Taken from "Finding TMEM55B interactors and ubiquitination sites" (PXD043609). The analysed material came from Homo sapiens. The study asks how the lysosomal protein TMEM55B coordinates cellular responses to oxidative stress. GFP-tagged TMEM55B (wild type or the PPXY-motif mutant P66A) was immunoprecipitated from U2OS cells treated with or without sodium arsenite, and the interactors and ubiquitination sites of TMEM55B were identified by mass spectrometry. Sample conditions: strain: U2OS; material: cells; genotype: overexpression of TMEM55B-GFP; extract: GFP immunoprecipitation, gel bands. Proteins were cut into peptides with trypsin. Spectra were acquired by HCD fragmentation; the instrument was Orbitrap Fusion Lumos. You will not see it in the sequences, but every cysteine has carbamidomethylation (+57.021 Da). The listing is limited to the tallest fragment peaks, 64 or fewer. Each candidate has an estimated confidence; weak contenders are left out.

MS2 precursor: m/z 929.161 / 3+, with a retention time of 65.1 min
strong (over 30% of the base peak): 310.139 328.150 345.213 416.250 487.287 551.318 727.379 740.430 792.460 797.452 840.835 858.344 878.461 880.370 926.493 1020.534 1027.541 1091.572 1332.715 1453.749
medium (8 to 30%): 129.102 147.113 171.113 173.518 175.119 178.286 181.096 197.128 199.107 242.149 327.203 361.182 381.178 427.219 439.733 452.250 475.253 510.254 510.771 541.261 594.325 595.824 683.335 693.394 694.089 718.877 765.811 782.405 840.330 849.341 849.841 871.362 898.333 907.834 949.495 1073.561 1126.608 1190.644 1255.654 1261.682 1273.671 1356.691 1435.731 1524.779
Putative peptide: AAVPPGTVVPTEAAAPTEVTEGPGVAAPTK
How sure: 99%
Calculated mass: 2784.4545 Da | Bond coverage: 18 of 29 | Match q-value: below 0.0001 | Organism: Homo sapiens | Residues whose order the peaks leave open: A1-V3, P4-T7, P10-A13, P23-V25, P28-T29
Ion assignments:
y1-H2O: 129.102
y1: 147.113
int(AV): 171.113
int(PT-H2O): 181.096
int(VP): 197.128
int(PT): 199.107
b3: 242.149
int(PTE-H2O): 310.139
y3-H2O: 327.203
int(PTE): 328.150
y3: 345.213
y4: 416.250
int(VPTE): 427.219
int(PPGTV): 452.250
y5: 487.287
int(PTEAAA): 541.261
int(PPGTVV): 551.318
b7: 594.325
b8: 693.394
y15++: 727.379
y8: 740.430
b9: 792.460
y9: 797.452
y10: 926.493
y11: 1027.541
y12: 1126.608
b13: 1190.644
y13: 1255.654
b14: 1261.682
b15: 1332.715
y14: 1356.691
y15-H2O: 1435.731
y15: 1453.749
y16: 1524.779